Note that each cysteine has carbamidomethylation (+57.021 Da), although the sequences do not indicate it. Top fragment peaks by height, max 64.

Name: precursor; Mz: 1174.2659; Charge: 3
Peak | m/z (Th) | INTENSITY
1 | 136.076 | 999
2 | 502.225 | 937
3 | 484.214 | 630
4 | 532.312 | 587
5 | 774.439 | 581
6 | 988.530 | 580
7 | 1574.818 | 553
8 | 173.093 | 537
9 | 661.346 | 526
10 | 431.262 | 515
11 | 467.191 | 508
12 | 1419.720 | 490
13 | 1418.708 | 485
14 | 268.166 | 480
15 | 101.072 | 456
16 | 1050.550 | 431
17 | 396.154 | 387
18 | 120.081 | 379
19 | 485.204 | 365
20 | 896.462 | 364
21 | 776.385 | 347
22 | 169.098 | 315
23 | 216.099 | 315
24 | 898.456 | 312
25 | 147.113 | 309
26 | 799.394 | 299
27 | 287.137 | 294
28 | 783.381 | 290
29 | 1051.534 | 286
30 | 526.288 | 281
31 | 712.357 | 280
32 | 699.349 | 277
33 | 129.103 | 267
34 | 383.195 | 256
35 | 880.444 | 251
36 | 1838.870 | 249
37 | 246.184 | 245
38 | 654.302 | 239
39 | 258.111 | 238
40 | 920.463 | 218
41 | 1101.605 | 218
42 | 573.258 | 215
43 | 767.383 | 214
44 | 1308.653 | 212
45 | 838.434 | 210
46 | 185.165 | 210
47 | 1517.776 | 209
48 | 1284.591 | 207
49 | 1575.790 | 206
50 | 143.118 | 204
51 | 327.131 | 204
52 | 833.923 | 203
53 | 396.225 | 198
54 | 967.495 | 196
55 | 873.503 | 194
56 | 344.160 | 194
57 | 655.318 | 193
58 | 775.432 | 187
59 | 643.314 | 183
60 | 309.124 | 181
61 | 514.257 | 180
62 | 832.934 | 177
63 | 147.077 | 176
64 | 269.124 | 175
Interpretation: [-17.0265]-QSQSAPLSVEEQIATIYTGVNGYLDVLETGQVK (0.90)
Mods: cyclisation to pyroglutamate on the N-terminus
Theoretical neutral mass: 3519.7621 Da
Precursor mass error: +3.9 ppm
Explained intensity: 47%
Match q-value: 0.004
Stretches of unproven order: Q1-Q3, S4-A5, P6-Y23, G30-Q31
Fragment matches: 147.11 = y1, 246.18 = y2, 431.26 = y4, 532.31 = y5, 661.35 = y6, 774.44 = y7, 873.50 = y8, 988.53 = y9, 1101.61 = y10, 327.13 = b3, 485.20 = b5, 129.10 = y1-H2O, 1418.71 = y13-NH3, 1517.78 = y14-NH3, 1574.82 = y15-NH3, 838.43 = y16-NH3++, 309.12 = b3-H2O, 396.15 = b4-H2O, 467.19 = b5-H2O, 269.12 = internal-QSA-H2O, 287.14 = internal-QSA, 526.29 = internal-PLSVE, 101.07 = imm(Q), 136.08 = imm(Y), 1419.72 = y13-NH3 isotope

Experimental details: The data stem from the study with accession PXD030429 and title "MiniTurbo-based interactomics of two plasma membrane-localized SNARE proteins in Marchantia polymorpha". The sample under study is from Marchantia polymorpha. Protein cleavage by trypsin. Spectra were acquired by HCD fragmentation; the instrument was Q Exactive.